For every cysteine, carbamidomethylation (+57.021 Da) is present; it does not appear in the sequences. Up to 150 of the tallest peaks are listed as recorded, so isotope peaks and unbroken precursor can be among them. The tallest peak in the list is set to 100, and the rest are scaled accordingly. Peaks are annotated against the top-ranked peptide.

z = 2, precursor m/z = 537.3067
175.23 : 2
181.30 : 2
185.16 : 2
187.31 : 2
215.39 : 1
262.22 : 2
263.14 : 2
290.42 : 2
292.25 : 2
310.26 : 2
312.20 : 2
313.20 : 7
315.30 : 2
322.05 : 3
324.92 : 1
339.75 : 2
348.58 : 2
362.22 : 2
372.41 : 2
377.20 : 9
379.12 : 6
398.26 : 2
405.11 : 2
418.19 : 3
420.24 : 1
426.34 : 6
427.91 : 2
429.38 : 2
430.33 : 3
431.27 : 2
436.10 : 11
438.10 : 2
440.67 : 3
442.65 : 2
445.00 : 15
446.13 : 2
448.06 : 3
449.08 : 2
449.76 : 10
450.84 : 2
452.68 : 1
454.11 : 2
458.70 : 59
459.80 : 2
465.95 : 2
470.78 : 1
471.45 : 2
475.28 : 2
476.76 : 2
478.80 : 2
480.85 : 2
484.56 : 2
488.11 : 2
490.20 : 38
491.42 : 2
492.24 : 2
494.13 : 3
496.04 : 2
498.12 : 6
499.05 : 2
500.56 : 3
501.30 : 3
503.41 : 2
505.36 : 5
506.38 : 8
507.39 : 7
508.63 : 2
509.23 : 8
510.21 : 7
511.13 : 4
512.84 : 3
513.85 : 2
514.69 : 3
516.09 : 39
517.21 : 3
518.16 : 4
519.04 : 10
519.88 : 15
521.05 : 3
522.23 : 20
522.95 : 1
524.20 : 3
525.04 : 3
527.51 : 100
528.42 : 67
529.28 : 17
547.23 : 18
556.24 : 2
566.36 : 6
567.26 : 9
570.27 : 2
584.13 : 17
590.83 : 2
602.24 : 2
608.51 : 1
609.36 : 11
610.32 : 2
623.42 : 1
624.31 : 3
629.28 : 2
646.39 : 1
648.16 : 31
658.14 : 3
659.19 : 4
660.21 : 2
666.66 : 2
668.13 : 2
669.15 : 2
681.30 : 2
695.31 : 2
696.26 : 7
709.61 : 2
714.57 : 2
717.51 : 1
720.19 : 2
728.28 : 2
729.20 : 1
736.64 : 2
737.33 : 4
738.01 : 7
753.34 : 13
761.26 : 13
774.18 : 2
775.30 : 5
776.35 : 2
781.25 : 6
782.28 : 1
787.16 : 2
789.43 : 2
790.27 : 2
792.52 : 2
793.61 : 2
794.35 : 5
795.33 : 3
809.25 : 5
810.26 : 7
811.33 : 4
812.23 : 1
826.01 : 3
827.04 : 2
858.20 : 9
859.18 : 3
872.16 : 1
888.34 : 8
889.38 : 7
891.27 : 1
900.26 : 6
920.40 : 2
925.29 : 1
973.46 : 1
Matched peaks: 185.16: b2; 313.20: b3; 398.26: a4; 426.34: b4; 490.20: y4; 509.23: b5-18; 547.23: y5; 566.36: b6-18; 567.26: b6-17; 584.13: b6; 648.16: y6; 761.26: y7
Likeliest peptide: IAQITGPPDR(+6.02), high
Theoretical neutral mass: 1072.5972 Da
Matched intensity: 18%
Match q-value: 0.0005
Neutral mass: 1072.599 Da

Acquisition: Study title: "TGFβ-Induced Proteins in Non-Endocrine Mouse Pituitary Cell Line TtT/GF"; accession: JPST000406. The sample derives from Mus musculus. Experimental condition: strain: TtT/GF; material: cultured cells; silac mix: vehicle (light) and TGFβ (heavy); fraction: fraction 10. The proteins underwent trypsin digestion. MS/MS acquired on LTQ Orbitrap. Fragment tolerance: 0.5 m/z.